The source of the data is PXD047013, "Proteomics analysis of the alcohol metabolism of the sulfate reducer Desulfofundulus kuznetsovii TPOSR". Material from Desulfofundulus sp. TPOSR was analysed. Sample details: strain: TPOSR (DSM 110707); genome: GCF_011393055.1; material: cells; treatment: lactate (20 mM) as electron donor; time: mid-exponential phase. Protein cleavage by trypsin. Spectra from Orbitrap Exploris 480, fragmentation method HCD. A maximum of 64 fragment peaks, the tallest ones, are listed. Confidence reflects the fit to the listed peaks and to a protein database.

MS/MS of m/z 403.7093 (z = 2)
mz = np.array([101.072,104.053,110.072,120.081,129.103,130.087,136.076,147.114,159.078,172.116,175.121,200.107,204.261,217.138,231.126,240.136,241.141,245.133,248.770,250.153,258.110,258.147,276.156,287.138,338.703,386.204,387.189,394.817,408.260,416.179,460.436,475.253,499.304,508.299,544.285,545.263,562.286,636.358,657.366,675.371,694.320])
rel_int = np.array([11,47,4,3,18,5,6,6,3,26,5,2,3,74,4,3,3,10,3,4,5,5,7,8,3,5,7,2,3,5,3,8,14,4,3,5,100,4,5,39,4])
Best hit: MLSAQEK
P(correct): 0.98
Modified residues: none
Molecular formula: C33H59N9O12S
Calculated mass: 805.4004 Da
Matched intensity: 78%
Cleavages seen: 5 of 6
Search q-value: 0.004
Observed mass: 805.404 Da
Fragment ions:
| m/z | ion |
|---|---|
| 147.114 | y1 |
| 276.156 | y2 |
| 475.253 | y4 |
| 562.286 | y5 |
| 675.371 | y6 |
| 245.133 | b2 |
| 129.103 | y1-H2O |
| 130.087 | y1-NH3 |
| 258.147 | y2-H2O |
| 386.204 | y3-H2O |
| 387.189 | y3-NH3 |
| 545.263 | y5-NH3 |
| 657.366 | y6-H2O |
| 217.138 | a2 |
| 159.078 | int(SA) |
| 258.110 | int(QE) |
| 287.138 | int(SAQ) |
| 416.179 | int(SAQE) |
| 101.072 | imm Q |
| 104.053 | imm M |